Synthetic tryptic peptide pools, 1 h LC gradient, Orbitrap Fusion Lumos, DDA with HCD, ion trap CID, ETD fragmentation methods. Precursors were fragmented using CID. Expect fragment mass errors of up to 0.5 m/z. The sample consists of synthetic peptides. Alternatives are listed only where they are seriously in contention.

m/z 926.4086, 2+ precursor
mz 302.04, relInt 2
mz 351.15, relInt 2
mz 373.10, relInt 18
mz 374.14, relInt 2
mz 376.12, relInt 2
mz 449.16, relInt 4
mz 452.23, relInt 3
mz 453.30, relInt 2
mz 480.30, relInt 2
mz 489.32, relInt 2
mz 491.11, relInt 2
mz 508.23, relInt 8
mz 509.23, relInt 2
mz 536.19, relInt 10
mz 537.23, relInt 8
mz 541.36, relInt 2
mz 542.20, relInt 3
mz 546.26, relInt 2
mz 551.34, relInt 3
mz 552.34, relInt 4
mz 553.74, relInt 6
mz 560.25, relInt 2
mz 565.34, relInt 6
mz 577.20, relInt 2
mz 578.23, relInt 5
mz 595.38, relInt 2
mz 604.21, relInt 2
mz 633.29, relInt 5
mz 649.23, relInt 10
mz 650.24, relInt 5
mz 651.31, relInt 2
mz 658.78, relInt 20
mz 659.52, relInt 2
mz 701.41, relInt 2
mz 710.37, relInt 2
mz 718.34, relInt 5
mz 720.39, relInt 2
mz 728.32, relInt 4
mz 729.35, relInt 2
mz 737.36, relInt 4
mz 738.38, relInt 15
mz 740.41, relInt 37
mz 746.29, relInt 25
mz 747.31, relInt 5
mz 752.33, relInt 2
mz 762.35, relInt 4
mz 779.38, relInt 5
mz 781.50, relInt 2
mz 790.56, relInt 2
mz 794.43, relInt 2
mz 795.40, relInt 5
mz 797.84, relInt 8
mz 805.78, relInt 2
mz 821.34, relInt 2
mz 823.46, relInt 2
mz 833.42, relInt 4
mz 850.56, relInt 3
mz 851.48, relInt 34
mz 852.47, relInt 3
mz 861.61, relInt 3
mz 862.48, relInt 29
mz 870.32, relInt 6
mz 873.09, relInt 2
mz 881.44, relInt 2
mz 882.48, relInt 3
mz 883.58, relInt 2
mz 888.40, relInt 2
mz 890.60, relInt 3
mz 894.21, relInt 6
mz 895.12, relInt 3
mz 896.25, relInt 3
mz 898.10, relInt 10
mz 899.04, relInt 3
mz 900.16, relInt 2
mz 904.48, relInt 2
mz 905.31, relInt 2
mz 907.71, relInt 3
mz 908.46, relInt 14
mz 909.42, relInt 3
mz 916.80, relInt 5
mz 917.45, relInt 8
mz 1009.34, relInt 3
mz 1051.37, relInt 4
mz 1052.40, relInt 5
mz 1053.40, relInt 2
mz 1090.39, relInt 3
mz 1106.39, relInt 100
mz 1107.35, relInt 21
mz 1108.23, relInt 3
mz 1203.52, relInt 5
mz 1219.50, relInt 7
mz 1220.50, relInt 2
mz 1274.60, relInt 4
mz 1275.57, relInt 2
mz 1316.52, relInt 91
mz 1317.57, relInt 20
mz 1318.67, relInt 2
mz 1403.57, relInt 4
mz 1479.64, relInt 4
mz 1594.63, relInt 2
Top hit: AWDYPLPSC(cam)IAEC(cam)GGR
Confidence: almost certain, 99%
Theoretical neutral mass: 1850.8080 Da
Explained intensity: 63%
Bonds covered: 10 of 15
Stretches of unproven order: A1-W2, S8-C9, C13-R16
Annotation:
449.16,y_4
578.23,y_5 +E
649.23,y_6 +A
762.35,y_7 +I
1009.34,y_9 +SC(cam)
1106.39,y_10 +P
553.74,y_10++
1219.50,y_11 +L
1316.52,y_12 +P
658.78,y_12++
1479.64,y_13 +Y
740.41,y_13++
1594.63,y_14 +D
797.84,y_14++
373.10,b_3 +AWD
536.19,b_4 +Y
633.29,b_5 +P
746.29,b_6 +L
1090.39,b_9 +PSC(cam)
1203.52,b_10 +I
1274.60,b_11 +A
1403.57,b_12 +E
560.25,y_5-H2O
728.32,b_6-H2O
508.23,a_4
718.34,a_6
917.45,parent-H2O++
374.14,b_3 13C
650.24,y_6 13C
729.35,b_6-H2O 13C
747.31,b_6 13C
1107.35,y_10 13C
1220.50,y_11 13C
1275.57,b_11 13C
1317.57,y_12 13C